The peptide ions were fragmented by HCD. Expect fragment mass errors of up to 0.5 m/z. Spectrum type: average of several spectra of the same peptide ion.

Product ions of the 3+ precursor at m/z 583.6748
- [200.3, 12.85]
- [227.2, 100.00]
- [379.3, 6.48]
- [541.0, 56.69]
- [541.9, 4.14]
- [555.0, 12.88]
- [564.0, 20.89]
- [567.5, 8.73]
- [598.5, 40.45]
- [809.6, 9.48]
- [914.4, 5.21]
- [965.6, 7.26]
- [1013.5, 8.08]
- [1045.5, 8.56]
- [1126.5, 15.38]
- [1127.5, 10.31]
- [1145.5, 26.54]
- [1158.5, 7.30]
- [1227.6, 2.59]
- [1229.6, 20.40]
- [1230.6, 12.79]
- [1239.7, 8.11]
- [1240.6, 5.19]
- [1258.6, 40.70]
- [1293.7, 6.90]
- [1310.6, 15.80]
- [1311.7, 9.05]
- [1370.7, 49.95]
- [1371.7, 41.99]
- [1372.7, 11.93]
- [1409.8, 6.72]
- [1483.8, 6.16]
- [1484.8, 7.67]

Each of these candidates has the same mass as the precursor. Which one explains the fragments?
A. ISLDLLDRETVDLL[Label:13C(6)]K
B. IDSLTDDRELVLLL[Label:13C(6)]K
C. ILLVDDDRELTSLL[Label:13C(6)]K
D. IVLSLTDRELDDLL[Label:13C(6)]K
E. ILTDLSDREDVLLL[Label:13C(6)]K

The answer is C, ILLVDDDRELTSLL[Label:13C(6)]K.

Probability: 99%
Peak assignments: [(227.2, "b2"), (379.3, "y3"), (541.0, "y9^2+"), (567.5, "y5"), (598.5, "y10^2+"), (809.6, "y7"), (965.6, "y8"), (1293.7, "y11-17"), (1310.6, "y11"), (1311.7, "y11 M+1"), (1370.7, "b12"), (1371.7, "b12 M+1"), (1409.8, "y12"), (1483.8, "b13")]